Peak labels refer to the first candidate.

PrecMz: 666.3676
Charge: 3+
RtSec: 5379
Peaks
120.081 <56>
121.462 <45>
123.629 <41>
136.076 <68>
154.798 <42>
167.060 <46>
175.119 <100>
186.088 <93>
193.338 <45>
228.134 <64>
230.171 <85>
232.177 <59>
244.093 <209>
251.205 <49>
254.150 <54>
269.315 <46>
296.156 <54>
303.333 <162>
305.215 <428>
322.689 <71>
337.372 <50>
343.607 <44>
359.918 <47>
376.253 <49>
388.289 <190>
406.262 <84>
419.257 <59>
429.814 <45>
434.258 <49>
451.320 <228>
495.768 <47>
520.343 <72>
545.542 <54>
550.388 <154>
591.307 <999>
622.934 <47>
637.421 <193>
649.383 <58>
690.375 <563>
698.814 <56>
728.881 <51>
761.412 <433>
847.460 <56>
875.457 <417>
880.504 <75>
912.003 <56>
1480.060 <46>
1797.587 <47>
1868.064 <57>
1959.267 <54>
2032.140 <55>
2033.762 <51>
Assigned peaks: 550.388 y2 +K(tmtpro)V, 637.421 y3 +S, 880.504 y5 +NE, 419.257 b1 +(tmtpro)-N, 591.307 b3 +GD, 690.375 b4 +V, 761.412 b5 +A, 875.457 b6 +N, 847.460 a6, 186.088 int(AN), 228.134 int(NL), 244.093 int(EN), 520.343 int(SK(tmtpro)), 649.383 int(ESK(tmtpro)), 305.215 cleaved tag
Putative IDs: {"(tmtpro)-NGDVANLENESK(tmtpro)V": "confident, 99%"}
Modifications: a TMTpro tag on the N-terminus and a TMTpro tag on K12; Molecular formula: C72[13C]14H143N19[15N]4O30; Theoretical neutral mass: 1996.0722 Da; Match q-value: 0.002; Organism: Rattus norvegicus; Neutral mass: 1996.081 Da

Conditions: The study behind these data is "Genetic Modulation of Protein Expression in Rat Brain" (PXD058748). Sampled organism(s): Rattus norvegicus. Sample conditions: material: whole brain. Protein cleavage by trypsin. Mass spectrometer: Orbitrap Fusion. Fragmentation method: HCD.